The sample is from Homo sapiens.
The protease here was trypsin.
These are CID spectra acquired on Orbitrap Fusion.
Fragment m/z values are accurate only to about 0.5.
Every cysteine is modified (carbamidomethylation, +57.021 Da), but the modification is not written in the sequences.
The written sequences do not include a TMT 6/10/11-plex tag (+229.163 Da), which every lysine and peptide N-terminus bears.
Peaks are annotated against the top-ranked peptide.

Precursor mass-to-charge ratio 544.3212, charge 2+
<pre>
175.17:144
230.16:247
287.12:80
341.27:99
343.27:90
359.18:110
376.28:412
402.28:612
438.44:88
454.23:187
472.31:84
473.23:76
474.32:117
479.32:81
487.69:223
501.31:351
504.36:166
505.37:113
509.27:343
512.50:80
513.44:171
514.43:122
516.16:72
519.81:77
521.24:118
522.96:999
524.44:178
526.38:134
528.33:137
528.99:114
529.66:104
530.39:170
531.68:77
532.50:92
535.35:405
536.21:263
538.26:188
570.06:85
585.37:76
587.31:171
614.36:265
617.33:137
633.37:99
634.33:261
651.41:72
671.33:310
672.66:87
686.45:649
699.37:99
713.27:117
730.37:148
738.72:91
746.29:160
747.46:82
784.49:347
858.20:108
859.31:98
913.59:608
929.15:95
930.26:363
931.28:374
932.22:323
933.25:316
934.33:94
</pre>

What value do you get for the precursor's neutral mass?
That works out to 1086.628 Da: (m/z − 1.00728) × 2.

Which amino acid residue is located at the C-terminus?
Arginine (R).

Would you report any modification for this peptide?
No, none.

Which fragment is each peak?
m/z 175.17: y1
m/z 402.28: b2
m/z 474.32: y4
m/z 501.31: b3
m/z 535.35: p-H2O²⁺
m/z 587.31: y5
m/z 614.36: b4
m/z 671.33: b5
m/z 686.45: y6
m/z 784.49: b6
m/z 913.59: b7

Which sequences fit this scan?
GDVIGLER
P(correct): 0.99